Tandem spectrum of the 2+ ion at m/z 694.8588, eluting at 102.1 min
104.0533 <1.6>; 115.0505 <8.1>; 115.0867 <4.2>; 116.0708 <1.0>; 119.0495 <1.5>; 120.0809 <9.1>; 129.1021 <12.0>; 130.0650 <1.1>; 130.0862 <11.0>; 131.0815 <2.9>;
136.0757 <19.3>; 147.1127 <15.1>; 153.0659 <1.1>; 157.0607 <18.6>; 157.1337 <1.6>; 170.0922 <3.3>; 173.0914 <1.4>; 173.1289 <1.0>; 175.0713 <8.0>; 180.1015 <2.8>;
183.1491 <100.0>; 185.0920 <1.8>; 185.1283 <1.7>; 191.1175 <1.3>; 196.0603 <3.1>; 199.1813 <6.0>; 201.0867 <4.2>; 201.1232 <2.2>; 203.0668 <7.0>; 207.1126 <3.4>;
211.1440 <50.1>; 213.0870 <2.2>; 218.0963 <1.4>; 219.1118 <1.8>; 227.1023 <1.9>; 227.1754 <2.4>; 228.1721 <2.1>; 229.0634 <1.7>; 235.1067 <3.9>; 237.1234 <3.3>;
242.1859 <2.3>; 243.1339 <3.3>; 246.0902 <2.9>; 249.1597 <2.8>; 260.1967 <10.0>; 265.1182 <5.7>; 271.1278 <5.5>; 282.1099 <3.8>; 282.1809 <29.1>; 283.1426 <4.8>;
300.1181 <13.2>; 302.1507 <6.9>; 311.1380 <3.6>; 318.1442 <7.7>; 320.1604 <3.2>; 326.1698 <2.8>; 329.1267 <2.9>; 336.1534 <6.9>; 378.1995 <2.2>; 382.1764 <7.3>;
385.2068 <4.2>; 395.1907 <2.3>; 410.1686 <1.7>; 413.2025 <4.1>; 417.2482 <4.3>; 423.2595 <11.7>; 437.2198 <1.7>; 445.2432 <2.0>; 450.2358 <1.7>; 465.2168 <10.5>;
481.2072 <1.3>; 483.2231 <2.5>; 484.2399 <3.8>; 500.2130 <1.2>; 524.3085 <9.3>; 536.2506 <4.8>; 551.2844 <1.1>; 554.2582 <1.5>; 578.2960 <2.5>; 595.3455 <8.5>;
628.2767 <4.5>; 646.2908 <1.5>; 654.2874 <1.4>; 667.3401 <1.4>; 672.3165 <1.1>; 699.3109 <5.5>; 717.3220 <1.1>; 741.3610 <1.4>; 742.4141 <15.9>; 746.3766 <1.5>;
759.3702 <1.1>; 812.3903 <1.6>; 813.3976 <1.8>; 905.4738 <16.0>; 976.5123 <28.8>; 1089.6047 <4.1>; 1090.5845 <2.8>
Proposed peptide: SDPLAYFATYLK
Chance of being right: 0.99
Modified residues: none
Elemental formula: C67H97N13O19
Calculated monoisotopic mass: 1387.7024 Da
Precursor error: +0.5 ppm
Protein: 2-oxoisovalerate dehydrogenase subunit alpha (bfmBAA, A0A0B6AK65)
Species: Priestia megaterium
Measured neutral mass: 1387.703 Da
Order not shown by the fragments: S1-D2
Peak identities: 282.1809: internal PLA, 976.5123: y8, 136.0757: immonium Y, 905.4738: y7, 742.4141: y6, 147.1127: y1, 300.1181: b3, 129.1021: y1-H2O, 423.2595: y3, 130.0862: y1-NH3, 260.1967: y2, 524.3085: y4, 120.0809: immonium F, 595.3455: y5, 175.0713: a2, 318.1442: internal ATY-H2O, 382.1764: internal AYF, 203.0668: b2, 302.1507: internal FAT-H2O, 336.1534: internal ATY, 385.2068: a4, 1089.6047: y9, 413.2025: b4, 484.2399: b5, 282.1099: b3-H2O, 320.1604: internal FAT, 326.1698: internal DPL, 483.2231: internal YFAT, 242.1859: y2-H2O, 395.1907: b4-H2O, 378.1995: internal TYL, 445.2432: internal PLAY

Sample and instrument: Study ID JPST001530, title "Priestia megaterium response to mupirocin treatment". The sample is from Priestia megaterium NBRC 15308 = ATCC 14581. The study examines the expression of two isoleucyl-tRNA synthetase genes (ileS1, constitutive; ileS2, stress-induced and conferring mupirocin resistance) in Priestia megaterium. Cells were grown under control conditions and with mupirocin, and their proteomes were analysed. Enzyme: trypsin. Which instrument? Q Exactive.